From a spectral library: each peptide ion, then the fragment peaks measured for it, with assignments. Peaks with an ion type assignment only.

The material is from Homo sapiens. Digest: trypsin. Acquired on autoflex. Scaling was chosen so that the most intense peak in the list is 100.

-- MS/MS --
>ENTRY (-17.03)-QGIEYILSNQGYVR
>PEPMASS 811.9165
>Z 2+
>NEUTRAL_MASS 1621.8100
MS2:
293.11 [4] <EY internal>
383.19 [4] <a4>
411.18 [56] <b4>
477.24 [4] <y4-NH3>
494.27 [14] <y4>
525.29 [4] <y9^2>
546.25 [15] <a5>
574.25 [50] <b5>
605.30 [4] <y5-NH3>
622.32 [13] <y5>
687.33 [20] <b6>
736.37 [22] <y6>
823.40 [63] <y7>
918.48 [6] <y8-H2O>
919.46 [5] <y8-NH3>
936.49 [100] <y8>
1049.57 [22] <y9>
1129.54 [3] <b10>
Confidence: very high

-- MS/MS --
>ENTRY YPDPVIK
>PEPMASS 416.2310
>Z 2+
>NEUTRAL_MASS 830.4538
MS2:
260.20 [31] <y2>
310.14 [22] <PDP internal>
312.16 [18] <DPV internal>
376.14 [26] <b3>
409.20 [86] <PDPV internal>
456.32 [97] <y4>
473.21 [8] <b4>
522.29 [30] <PDPVI internal>
571.34 [67] <y5>
572.27 [13] <b5>
668.39 [100] <y6>
Confidence: very high